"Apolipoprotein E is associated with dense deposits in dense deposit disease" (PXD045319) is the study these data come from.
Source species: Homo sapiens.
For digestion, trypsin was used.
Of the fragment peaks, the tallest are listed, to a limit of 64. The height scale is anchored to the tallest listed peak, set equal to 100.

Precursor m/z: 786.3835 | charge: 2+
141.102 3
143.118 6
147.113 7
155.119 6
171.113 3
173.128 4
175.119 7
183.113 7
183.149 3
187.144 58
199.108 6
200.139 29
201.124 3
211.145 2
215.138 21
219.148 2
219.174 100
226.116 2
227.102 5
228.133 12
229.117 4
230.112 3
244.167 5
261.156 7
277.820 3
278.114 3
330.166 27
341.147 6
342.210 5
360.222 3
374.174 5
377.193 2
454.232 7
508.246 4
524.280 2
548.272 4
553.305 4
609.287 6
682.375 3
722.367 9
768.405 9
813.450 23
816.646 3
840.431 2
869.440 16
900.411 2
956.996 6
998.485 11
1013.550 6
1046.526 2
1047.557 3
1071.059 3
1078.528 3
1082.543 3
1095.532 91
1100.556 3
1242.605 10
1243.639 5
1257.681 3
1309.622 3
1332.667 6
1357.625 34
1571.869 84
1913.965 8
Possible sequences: {"TIDFPEFLTMMAR": "confident, 99%"}
Modifications: none
Molecular formula: C71H110N16O20S2
Monoisotopic mass: 1570.7524 Da
Precursor error: +0.0 ppm
Termini: one end was not made by the enzyme
Matched peaks: 175.119 -> y1; 187.144 -> a2; 199.108 -> internal PE-CO; 201.124 -> internal ID-CO; 215.138 -> b2; 227.102 -> internal PE; 229.117 -> internal ID; 330.166 -> b3; 374.174 -> internal FPE; 377.193 -> y3; 508.246 -> y4; 548.272 -> y9 2+; 609.287 -> y5; 722.367 -> y6; 869.440 -> y7; 998.485 -> y8; 1046.526 -> b9-H2O; 1095.532 -> y9; 1242.605 -> y10; 1357.625 -> y11